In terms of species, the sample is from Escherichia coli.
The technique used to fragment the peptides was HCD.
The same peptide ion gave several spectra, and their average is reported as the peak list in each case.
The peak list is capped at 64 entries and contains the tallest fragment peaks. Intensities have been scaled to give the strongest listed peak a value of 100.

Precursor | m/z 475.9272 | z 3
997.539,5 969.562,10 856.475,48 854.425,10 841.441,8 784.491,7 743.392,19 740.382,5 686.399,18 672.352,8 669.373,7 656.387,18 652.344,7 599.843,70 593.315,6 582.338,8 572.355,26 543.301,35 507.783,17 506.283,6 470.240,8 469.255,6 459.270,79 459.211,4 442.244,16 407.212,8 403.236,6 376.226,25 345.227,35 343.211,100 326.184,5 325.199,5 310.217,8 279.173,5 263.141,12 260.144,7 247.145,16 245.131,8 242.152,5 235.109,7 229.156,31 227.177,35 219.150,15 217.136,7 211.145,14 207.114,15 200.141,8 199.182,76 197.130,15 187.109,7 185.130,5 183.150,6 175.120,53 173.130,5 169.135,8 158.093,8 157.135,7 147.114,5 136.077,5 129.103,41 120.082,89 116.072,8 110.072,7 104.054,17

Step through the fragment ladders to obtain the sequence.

A neutral mass of 1424.760 Da follows from the precursor at m/z 475.9272 with charge 3+.

The y ladder begins at 19.018 (water plus a proton) and is read from the C-terminus:
y1 175.120: +156.102 = R
y3 345.227: +170.107 = a gap consistent with A + V, or G + L/I
y4 459.270: +114.043 = N
y5 572.355: +113.085 = L/I
y6 686.399: +114.044 = N
Whole peptide (MH+) minus the last y ion: 739.37 = residues left unassigned

b-ion ladder, read starting at the N-terminus, from a single proton (1.007):
b2 260.144: +259.137 = a gap consistent with K + M
b3 407.212: +147.068 = F
b4 506.283: +99.071 = V
b5 593.315: +87.032 = S
b6 740.382: +147.067 = F
b7 854.425: +114.043 = N

What the steps support is <259.137>FVSFNLN<170.107>R; they leave the rest open. L is written for L/I.

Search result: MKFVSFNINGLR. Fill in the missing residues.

Gap 259.137 -> MK (259.135)
Gap 170.107 -> GL (170.106)
Peptide mass: 1424.760 Da (calculated).

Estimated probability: 0.99
Fragment assignments: 175.120 -> y1 +R, 345.227 -> y3 +GL, 459.270 -> y4 +N, 572.355 -> y5 +I, 686.399 -> y6 +N, 260.144 -> b2 +MK, 407.212 -> b3 +F, 506.283 -> b4 +V, 593.315 -> b5 +S, 740.382 -> b6 +F, 854.425 -> b7 +N, 158.093 -> y1-NH3, 442.244 -> y4-NH3, 669.373 -> y6-NH3, 245.131 -> b4-NH3++, 104.054 -> imm M, 120.082 -> imm F